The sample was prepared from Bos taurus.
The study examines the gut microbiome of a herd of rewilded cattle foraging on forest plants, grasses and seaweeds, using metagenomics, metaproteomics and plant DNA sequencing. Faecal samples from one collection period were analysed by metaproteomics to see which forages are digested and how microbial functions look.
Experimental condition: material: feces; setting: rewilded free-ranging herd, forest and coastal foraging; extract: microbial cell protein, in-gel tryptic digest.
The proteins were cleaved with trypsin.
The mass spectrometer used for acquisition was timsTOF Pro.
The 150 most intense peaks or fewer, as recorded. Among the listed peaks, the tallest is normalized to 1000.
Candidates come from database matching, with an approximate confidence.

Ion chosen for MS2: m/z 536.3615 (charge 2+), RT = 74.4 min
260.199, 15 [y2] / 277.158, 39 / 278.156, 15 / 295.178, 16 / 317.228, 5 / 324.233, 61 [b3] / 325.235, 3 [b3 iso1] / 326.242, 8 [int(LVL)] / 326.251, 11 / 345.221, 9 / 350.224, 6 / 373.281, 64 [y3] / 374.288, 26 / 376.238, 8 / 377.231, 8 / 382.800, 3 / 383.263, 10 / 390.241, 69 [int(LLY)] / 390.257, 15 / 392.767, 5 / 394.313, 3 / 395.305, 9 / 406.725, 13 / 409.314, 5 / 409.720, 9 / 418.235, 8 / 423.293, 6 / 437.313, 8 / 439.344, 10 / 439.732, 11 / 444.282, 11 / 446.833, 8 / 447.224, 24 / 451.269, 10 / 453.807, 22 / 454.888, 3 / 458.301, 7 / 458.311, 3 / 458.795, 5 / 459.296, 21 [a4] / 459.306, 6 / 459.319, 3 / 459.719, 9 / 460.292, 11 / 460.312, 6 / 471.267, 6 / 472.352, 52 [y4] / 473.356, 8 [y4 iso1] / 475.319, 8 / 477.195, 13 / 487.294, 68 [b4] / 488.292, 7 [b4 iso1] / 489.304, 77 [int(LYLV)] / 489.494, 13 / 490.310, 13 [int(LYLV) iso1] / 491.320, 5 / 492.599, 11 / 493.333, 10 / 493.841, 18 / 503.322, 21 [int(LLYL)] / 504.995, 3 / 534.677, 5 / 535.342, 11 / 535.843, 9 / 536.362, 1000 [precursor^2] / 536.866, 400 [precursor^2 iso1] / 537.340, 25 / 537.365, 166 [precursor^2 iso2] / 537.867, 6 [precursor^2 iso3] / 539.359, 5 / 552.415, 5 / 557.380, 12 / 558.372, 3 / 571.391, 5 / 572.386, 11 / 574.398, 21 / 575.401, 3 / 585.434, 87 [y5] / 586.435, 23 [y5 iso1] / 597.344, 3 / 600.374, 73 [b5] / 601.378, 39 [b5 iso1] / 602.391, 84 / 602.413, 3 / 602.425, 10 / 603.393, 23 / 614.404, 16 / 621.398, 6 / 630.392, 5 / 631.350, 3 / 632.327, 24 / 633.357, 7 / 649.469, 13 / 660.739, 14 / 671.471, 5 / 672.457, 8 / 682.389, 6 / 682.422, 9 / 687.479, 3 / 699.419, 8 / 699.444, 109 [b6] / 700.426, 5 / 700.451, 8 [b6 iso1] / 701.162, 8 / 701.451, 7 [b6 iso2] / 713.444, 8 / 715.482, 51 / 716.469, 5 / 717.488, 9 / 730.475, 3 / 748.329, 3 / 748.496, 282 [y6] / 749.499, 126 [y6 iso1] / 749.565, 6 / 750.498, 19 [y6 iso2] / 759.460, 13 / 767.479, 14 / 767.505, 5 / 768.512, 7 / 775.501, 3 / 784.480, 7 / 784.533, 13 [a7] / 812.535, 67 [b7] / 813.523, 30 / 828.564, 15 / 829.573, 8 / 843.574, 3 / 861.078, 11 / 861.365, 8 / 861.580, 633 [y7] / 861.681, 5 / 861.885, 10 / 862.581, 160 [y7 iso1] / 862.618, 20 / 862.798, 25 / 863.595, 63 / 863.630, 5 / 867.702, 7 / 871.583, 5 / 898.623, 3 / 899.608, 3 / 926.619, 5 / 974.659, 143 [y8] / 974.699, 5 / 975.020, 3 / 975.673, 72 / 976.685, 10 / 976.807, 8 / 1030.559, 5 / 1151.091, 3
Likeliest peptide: PLLYLVLIK (very strong, 99%)
Mods: none
Calculated monoisotopic mass: 1070.7104 Da
Bond coverage: 7 of 8
Measured neutral mass: 1070.708 Da
Residues the ladder does not order: I8-K9